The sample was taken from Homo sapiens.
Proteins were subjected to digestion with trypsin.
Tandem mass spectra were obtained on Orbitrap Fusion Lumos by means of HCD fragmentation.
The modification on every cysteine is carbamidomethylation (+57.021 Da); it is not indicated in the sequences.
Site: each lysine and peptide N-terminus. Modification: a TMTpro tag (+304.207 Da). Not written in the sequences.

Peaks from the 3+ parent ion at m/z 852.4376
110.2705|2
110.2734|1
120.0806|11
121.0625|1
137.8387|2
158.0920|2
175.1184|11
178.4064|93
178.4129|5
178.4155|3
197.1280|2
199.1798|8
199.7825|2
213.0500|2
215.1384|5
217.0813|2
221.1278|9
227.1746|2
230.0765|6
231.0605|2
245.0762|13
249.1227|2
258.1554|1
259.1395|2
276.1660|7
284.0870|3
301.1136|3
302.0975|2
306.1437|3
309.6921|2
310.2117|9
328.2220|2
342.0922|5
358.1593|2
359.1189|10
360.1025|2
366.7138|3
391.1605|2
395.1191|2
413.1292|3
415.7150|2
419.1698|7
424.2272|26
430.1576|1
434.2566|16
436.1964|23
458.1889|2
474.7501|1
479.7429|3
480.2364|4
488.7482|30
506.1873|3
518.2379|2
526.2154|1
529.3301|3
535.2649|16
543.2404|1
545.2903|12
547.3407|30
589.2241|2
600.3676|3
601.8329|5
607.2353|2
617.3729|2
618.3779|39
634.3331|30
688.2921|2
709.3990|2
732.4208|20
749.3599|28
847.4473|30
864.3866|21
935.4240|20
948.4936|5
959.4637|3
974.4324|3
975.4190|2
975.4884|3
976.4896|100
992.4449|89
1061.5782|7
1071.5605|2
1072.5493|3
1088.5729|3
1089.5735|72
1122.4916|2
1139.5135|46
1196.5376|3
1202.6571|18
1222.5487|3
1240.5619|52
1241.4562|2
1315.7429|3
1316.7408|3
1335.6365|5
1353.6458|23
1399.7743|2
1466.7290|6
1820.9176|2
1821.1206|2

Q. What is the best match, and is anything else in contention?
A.
1) ELANDELILTFGADDVVCTR 99%

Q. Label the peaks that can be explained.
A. immonium F at 120.08, y1-NH3 at 158.09, y1 at 175.12, internal-LT-H2O at 197.13, internal-LI-CO at 199.18, internal-LT at 215.14, internal-DE-CO at 217.08, internal-TF-CO at 221.13, internal-LI at 227.17, internal-ND at 230.08, internal-DD at 231.06, internal-DE at 245.08, internal-TF at 249.12, y2-H2O at 258.16, y2-NH3 at 259.14, y2 at 276.17, internal-AND at 301.11, internal-ADD at 302.10, internal-TFG at 306.14, internal-ILT-H2O at 310.21, internal-ILT at 328.22, internal-DEL at 358.16, internal-NDE at 359.12, internal-FGAD at 391.16, y3-NH3 at 419.17, internal-ANDE at 430.16, b1 at 434.26, y3 at 436.20, y4-NH3 at 518.24, b2-H2O at 529.33, y4 at 535.26, b2 at 547.34, b3-H2O at 600.37, b3 at 618.38, y5 at 634.33, b4 at 732.42, y6 at 749.36, b5 at 847.45, y7 at 864.39, y8 at 935.42, a6 at 948.49, b6-NH3 at 959.46, y9-H2O at 974.43, y9-NH3 at 975.42, b6 at 976.49, y9 at 992.44, a7 at 1061.58, b7-H2O at 1071.56, b7-NH3 at 1072.55, b7 at 1089.57, y10-NH3 at 1122.49, y10 at 1139.51, b8 at 1202.66, y11-H2O at 1222.55, y11 at 1240.56, b9 at 1315.74, b9 iso1 at 1316.74, y12-H2O at 1335.64, y12 at 1353.65, b10-NH3 at 1399.77, y13 at 1466.73

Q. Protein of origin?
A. Cellular retinoic acid-binding protein 1 (CRABP1, P29762), residues 113 to 132.

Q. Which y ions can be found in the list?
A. y1, y2, y3, y4, y5, y6, y7, y8, y9, y10, y11, y12 and y13.